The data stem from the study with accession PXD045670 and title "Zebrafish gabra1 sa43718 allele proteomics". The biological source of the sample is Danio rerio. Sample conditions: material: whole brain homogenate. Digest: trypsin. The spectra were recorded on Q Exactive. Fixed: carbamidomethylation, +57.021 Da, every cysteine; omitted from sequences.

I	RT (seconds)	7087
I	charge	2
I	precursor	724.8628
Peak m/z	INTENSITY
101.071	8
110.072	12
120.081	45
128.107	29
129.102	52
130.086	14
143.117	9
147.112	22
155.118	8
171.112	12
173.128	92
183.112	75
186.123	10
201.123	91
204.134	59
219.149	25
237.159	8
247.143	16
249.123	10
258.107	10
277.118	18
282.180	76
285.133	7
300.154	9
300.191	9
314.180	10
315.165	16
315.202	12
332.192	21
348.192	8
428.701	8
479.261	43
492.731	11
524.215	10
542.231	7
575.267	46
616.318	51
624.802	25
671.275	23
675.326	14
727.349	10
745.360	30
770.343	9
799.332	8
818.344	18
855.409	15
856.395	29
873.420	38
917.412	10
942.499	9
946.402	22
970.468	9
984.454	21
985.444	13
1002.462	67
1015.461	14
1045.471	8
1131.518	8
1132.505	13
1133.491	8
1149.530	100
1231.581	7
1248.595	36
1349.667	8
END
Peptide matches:
#1 VTVFEQEHFQGK [0.99]
Theoretical neutral mass: 1447.7096 Da
Precursor mass error: +1.0 ppm
Bond coverage: 11 of 11
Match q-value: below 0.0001
Observed mass: 1447.711 Da
Assignments:
ion	m/z
y1	147.112
y2	204.134
y3	332.192
y4	479.261
y5	616.318
y6	745.360
y7	873.420
y8	1002.462
y9	1149.530
y9^2	575.267
y10	1248.595
y10^2	624.802
y11^2	675.326
b2	201.123
b3	300.191
b8	970.468
y1-H2O	129.102
y1-NH3	130.086
y2-H2O	186.123
y3-H2O	314.180
y3-NH3	315.165
y6-H2O	727.349
y7-H2O	855.409
y7-NH3	856.395
y7-NH3^2	428.701
y8-H2O	984.454
y8-H2O^2	492.731
y9-H2O	1131.518
y9-NH3	1132.505
y10-NH3	1231.581
b2-H2O	183.112
b3-H2O	282.180
a2	173.128
internal-VF-CO	219.149
internal-VF	247.143
internal-FE-CO	249.123
internal-EQ	258.107
internal-FE	277.118
internal-HF	285.133
internal-TVF	348.192
internal-QEHF	542.231
imm Q	101.071
imm H	110.072
imm F	120.081